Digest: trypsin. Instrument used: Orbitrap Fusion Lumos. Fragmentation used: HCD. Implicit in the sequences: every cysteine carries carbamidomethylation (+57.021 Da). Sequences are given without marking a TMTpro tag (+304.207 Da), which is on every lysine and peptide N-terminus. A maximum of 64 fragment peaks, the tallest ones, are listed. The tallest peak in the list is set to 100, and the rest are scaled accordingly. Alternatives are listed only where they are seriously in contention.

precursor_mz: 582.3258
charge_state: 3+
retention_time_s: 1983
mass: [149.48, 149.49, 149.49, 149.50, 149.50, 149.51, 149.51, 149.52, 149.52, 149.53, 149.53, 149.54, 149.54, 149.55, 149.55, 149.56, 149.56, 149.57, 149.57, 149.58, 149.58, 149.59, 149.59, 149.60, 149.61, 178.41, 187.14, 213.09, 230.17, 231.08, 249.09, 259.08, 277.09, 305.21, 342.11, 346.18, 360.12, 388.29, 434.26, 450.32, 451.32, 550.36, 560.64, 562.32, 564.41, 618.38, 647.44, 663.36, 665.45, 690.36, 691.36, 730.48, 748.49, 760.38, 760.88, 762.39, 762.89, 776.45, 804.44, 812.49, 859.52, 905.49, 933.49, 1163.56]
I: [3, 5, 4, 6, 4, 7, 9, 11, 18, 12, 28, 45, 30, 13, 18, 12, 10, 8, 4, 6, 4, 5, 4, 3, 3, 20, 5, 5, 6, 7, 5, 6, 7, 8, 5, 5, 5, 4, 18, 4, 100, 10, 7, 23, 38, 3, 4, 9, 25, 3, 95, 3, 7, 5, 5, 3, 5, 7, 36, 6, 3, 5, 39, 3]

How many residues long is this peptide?
It contains 9 residues.

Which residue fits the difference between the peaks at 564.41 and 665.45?
They sit 101.04 apart, and that matches threonine (T) (residue mass 101.05).

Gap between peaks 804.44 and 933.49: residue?
Subtraction gives 129.05, which matches the residue mass of glutamate (E) (129.04).

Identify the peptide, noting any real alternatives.
EQELEM[Oxidation]TIK
Match confidence: secure

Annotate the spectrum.
451.32 [y1], 691.36 [b3], 933.49 [b5], 564.41 [y2], 804.44 [b4], 665.45 [y3], 562.32 [b2], 434.26 [b1], 663.36 [a3], 305.21 [cleaved tag], 231.08 [int M[Oxidation]T-H2O], 776.45 [a4], 277.09 [int EM[Oxidation]], 748.49 [y4-CH4SO], 259.08 [int EM[Oxidation]-H2O], 812.49 [y4], 249.09 [int M[Oxidation]T], 905.49 [a5], 647.44 [y3-H2O], 1163.56 [b7-H2O]

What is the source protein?
Golgin subfamily A member 4 (GOLGA4, Q13439), residues 2009 to 2017.

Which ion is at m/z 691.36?
The ion b3 gives the peak at m/z 691.36; it corresponds to the first 3 residues (EQE), charge 1+.